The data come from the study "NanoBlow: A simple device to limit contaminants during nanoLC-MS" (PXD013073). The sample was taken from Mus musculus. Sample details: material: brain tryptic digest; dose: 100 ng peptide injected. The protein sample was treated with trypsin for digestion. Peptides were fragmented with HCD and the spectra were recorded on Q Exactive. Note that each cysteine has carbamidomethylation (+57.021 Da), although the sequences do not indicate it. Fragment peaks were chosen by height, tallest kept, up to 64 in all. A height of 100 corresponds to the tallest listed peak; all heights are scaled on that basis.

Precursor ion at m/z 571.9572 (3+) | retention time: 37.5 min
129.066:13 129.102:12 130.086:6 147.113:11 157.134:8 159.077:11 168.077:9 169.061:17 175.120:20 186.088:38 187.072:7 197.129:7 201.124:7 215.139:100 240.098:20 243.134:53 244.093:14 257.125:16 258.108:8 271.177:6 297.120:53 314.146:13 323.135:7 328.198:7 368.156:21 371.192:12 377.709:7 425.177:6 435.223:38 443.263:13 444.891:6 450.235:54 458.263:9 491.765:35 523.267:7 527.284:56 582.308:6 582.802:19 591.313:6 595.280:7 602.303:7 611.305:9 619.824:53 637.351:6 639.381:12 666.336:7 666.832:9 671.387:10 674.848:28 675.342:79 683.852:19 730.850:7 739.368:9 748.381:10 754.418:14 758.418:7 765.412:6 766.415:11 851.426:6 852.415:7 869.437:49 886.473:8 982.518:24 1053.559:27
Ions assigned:
147.11	y1
187.07	b2
754.42	b8
869.44	b9
982.52	b10
129.10	y1-H2O
130.09	y1-NH3
169.06	b2-H2O
851.43	b9-H2O
852.42	b9-NH3
159.08	a2
Best hit: GEIVIGGQN(+0.98)ISMGYFK
Match confidence: speculative, 30%
Lower-ranked matches: none of these - fair, 70%
Observed mass: 1712.850 Da